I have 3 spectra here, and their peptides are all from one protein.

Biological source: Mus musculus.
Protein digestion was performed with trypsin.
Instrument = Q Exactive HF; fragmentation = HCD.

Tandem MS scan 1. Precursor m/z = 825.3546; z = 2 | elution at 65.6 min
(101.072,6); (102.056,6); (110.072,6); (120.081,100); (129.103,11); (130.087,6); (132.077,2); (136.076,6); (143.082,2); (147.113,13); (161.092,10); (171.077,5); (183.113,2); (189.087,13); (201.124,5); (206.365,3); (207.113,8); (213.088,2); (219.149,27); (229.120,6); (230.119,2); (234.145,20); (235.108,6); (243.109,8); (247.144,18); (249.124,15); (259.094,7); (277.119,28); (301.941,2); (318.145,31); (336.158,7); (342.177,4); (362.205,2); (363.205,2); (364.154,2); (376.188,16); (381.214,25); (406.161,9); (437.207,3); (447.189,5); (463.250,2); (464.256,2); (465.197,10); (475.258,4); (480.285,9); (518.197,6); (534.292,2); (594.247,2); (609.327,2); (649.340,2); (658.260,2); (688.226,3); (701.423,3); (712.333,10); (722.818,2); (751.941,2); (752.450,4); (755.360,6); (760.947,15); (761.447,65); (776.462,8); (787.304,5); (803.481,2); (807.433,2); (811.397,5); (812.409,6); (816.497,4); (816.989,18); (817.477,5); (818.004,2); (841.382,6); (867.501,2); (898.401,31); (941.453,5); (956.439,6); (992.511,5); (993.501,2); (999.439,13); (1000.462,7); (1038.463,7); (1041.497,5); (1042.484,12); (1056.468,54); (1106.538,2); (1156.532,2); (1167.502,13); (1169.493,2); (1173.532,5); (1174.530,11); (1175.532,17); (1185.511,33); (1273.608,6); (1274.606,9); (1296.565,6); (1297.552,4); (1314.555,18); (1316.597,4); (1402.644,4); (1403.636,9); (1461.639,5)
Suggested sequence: TSFEEGTGECEVFSK - 99%
Assignments: 120.081 immonium F | 1056.468 y(10) | 1185.511 y(11) | 318.145 b(3)-H2O | 898.401 y(8) | 277.119 internal FE | 381.214 y(3) | 234.145 y(2) | 1314.555 y(12) | 249.124 internal FE-CO | 999.439 y(9) | 189.087 b(2) | 1167.502 y(11)-H2O | 147.113 y(1) | 129.103 y(1)-H2O | 712.333 y(6) | 161.092 a(2) | 465.197 b(4) | 480.285 y(4) | 406.161 internal FEE | 207.113 internal SF-CO | 336.158 b(3) | 1038.463 y(10)-H2O | 259.094 internal EE | 235.108 internal SF | 1296.565 y(12)-H2O | 102.056 immonium E | 229.120 internal EV | 130.087 y(1)-NH3 | 841.382 y(7) | 201.124 internal EV-CO | 171.077 b(2)-H2O | 1461.639 y(13) | 447.189 b(4)-H2O | 437.207 a(4) | 364.154 internal SFE | 463.250 y(4)-NH3 | 609.327 y(5) | 363.205 y(3)-H2O | 594.247 b(5)
Probable second peptide in the scan: FVEVMTEYNATQSK [z=2] - 247.144 b(2) | 362.205 y(3) | 376.188 b(3) | 475.258 b(4) | 534.292 y(5) | 811.397 y(7)

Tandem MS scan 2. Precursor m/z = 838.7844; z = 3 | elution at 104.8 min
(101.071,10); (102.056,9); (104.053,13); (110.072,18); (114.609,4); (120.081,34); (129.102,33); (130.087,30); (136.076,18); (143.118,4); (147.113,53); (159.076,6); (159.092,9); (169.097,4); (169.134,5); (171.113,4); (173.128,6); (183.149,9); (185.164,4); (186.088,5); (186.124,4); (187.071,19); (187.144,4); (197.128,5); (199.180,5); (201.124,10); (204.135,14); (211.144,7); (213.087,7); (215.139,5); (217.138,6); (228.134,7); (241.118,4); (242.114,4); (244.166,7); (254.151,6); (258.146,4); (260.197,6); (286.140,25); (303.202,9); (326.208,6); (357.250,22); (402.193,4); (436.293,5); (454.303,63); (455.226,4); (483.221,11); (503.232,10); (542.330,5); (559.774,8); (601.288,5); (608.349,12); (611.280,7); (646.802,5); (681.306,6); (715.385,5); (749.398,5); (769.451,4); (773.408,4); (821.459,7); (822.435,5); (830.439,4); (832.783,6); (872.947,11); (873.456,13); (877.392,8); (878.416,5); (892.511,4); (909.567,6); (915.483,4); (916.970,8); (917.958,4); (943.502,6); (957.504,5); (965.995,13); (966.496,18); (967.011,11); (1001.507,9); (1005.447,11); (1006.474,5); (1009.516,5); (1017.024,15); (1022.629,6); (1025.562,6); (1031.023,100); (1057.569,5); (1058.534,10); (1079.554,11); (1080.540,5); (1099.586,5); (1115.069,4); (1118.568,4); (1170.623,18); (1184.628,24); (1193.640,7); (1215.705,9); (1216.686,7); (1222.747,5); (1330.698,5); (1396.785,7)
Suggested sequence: MNRAQFEQLCASLLARVEPPLK - 99%
Assignments: 1031.023 b(18)(2+) | 454.303 y(4) | 147.113 y(1) | 120.081 immonium F | 129.102 y(1)-H2O | 130.087 y(1)-NH3 | 1184.628 b(21)(2+) | 357.250 y(3) | 966.496 b(17)(2+) | 104.053 immonium M | 1005.447 b(8) | 1079.554 b(19)(2+) | 503.232 b(8)(2+) | 201.124 internal SL | 101.071 immonium Q | 183.149 internal PL-CO | 102.056 immonium E | 877.392 b(7) | 916.970 b(16)(2+) | 559.774 b(9)(2+) | 611.280 b(10)(2+) | 211.144 internal PL | 1396.785 y(13) | 681.306 b(12)-H2O(2+) | 159.076 internal AS | 909.567 y(8) | 832.783 p-H2O(3+) | 260.197 y(2) | 1022.629 y(9) | 173.128 internal SL-CO | 646.802 b(11)(2+) | 601.288 b(5) | 957.504 b(17)-H2O(2+) | 1222.747 y(11) | 436.293 y(4)-H2O | 402.193 b(3) | 455.226 b(4)-H2O | 892.511 y(8)-NH3

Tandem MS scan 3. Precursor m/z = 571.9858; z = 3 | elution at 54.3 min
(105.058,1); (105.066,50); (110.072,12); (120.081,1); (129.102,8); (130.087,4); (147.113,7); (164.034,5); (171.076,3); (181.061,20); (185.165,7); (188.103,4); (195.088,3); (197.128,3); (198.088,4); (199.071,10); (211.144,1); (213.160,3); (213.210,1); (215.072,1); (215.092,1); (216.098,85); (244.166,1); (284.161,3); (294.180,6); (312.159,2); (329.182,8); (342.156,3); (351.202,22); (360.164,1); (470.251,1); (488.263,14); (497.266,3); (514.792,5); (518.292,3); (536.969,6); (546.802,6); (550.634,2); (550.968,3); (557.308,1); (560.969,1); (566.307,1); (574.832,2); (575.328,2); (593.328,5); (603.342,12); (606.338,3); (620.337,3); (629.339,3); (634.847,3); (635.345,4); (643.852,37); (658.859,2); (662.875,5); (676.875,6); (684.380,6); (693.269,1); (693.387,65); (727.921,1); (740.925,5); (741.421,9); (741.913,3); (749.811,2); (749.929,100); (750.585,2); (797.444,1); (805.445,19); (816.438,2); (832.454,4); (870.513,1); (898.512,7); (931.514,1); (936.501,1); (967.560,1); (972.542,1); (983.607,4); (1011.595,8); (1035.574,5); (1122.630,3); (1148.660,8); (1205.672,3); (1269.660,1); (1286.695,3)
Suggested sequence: SQIVTNVRNTIHGFK - 99%
Assignments: 749.929 y(13)(2+) | 216.098 b(2) | 693.387 y(12)(2+) | 643.852 y(11)(2+) | 351.202 y(3) | 805.445 y(14)-NH3(2+) | 488.263 y(4) | 110.072 immonium H | 199.071 b(2)-NH3 | 741.421 y(13)-NH3(2+) | 329.182 b(3) | 129.102 y(1)-H2O | 147.113 y(1) | 898.512 b(8) | 185.165 internal IV-CO | 684.380 y(6)-H2O | 294.180 y(2) | 593.328 y(10)(2+) | 740.925 y(13)-H2O(2+) | 635.345 y(11)-NH3(2+) | 198.088 b(2)-H2O | 130.087 y(1)-NH3 | 188.103 a(2) | 634.847 y(11)-H2O(2+) | 213.160 internal IV | 1286.695 y(11) | 195.088 internal HG | 342.156 internal HGF | 816.438 y(7) | 312.159 b(3)-NH3 | 870.513 a(8) | 470.251 y(4)-H2O | 972.542 y(8) | 566.307 p-NH3(3+) | 1269.660 y(11)-NH3 | 120.081 immonium F | 557.308 b(10)(2+)

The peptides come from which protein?
Heat shock 70 kDa protein 4L (Hspa4l, P48722).

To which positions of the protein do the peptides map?
SQIVTNVRNTIHGFK (54-68), MNRAQFEQLCASLLARVEPPLK (301-322), TSFEEGTGECEVFSK (408-422).

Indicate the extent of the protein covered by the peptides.
The coverage comes to 52 of 838 residues, or 6%.